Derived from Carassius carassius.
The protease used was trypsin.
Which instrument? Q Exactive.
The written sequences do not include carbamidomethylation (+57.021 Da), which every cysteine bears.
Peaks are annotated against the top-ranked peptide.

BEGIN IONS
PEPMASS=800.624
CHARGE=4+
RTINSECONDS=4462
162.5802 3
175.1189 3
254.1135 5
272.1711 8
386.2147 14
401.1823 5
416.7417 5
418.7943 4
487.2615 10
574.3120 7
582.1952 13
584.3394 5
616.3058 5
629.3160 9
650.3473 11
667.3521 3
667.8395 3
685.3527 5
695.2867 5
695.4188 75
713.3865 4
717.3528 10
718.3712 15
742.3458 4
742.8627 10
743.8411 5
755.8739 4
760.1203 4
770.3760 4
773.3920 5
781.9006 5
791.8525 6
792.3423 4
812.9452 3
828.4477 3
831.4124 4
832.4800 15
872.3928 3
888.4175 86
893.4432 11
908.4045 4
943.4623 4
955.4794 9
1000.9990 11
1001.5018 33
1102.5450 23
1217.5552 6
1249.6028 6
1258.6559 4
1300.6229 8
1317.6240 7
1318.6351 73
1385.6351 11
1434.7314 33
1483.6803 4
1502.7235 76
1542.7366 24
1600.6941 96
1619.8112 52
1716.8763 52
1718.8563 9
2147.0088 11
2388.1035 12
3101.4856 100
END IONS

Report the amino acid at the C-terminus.
Arginine [R].

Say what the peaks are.
175.12 [y_1+ +R]; 272.17 [y_2+ +P]; 695.42 [y_6+]; 832.48 [y_7+ +H]; 416.74 [y_7++]; 574.31 [y_10++ +ESV]; 667.35 [y_12++ +AD]; 1434.73 [y_13+ +T]; 781.90 [y_14++ +Q]; 1619.81 [y_15+ +G]; 1716.88 [y_16+ +P]; 584.34 [b_5+]; 713.39 [b_6+ +E]; 955.48 [b_9+ +GGQ]; 1217.56 [b_11+ +M(ox)D]; 773.39 [y_14-NH3++]; 893.44 [y_17-H3PO4++]; 2147.01 [y_20-H3PO4+]; 1385.64 [b_13-H3PO4+]

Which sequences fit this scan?
KINDLEGGQM(ox)DVS(ph)PGQTADESVHPVNIPR (prob. 0.95)

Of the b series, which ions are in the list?
b5, b6, b9 and b11.

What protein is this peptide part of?
Unconventional myosin-Va (LOC113061820, A0A6P6LTF3, Carassius auratus), residues 1437 to 1465.